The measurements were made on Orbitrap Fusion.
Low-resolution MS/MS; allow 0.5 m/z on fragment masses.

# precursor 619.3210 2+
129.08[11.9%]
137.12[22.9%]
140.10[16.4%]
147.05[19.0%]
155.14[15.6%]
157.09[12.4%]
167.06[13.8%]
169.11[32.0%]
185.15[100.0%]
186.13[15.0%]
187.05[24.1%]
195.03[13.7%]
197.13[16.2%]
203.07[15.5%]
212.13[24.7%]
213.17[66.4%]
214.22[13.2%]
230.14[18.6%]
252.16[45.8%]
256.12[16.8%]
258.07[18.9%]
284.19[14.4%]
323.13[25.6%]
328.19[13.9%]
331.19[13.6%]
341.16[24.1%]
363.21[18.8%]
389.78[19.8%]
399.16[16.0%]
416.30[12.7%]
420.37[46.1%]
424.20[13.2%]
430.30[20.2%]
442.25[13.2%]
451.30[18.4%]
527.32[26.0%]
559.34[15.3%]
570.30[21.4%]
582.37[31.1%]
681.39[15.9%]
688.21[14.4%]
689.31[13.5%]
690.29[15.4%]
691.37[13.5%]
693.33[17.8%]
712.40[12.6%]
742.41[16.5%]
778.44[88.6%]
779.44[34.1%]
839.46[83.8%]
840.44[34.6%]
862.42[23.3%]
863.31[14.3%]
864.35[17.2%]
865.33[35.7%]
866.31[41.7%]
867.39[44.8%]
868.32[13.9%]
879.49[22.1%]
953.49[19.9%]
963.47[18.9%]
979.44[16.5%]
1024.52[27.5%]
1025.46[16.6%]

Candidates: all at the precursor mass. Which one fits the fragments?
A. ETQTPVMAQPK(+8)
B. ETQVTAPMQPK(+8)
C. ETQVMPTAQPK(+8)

ETQTPVMAQPK(+8) (A).

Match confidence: 99%
Fragment assignments: 778.44 y7, 213.17 b2-H2O, 252.16 y2, 779.44 y7 iso1, 582.37 y5, 341.16 b3-H2O or y6²⁺, 862.42 y8-NH3, 137.12 y1-H2O, 879.49 y8, 389.78 y7²⁺, 363.21 y3-NH3, 451.30 y4, 681.39 y6, 155.14 y1, 203.07 a2, 863.31 y8-NH3 iso1, 331.19 a3, 442.25 b4-H2O